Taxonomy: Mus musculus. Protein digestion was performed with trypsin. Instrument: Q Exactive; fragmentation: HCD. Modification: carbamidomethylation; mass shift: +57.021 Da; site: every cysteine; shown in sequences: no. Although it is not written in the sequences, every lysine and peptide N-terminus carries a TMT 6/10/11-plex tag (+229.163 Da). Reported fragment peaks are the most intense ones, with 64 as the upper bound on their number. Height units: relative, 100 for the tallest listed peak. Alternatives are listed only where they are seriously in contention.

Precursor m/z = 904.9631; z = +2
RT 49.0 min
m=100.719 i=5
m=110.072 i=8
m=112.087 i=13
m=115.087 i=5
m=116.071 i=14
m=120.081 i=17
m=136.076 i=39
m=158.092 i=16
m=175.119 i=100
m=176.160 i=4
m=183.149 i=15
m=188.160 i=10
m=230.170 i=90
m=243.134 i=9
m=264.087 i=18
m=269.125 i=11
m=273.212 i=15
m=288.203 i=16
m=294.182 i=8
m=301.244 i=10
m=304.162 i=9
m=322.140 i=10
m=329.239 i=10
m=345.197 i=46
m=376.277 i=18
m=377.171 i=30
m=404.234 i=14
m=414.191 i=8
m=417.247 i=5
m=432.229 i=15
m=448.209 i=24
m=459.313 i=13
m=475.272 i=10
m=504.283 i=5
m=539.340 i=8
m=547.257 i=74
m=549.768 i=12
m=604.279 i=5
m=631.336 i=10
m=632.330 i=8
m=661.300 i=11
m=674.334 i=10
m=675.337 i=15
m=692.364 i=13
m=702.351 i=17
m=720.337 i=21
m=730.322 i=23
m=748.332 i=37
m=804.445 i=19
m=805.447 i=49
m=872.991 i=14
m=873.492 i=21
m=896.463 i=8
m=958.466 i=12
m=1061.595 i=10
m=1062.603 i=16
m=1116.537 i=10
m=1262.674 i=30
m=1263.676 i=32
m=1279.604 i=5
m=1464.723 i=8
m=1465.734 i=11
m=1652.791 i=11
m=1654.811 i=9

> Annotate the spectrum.
ion	m/z
y1	175.119
y2	304.162
y3	417.247
y9	1061.595
y12	1262.674
y14	1464.723
b1	345.197
b2	432.229
b3	547.257
b4	604.279
b5	661.300
b6	748.332
b8	958.466
b10	1116.537
b11	1279.604
y1-NH3	158.092
b6-H2O	730.322
a2	404.234
a6	720.337
IE internal	243.134
TGY internal	322.140
imm(R-NH3)	112.087
imm(Y)	136.076
tag ion	230.170
y12 isotope	1263.676
y14 isotope	1465.734

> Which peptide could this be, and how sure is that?
DSDGGSPITGYLIER (secure)

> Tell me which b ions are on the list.
b1, b2, b3, b4, b5, b6, b8, b10 and b11.

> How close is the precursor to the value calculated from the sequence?
theoretical_mz=904.9650; error=-2.1 ppm.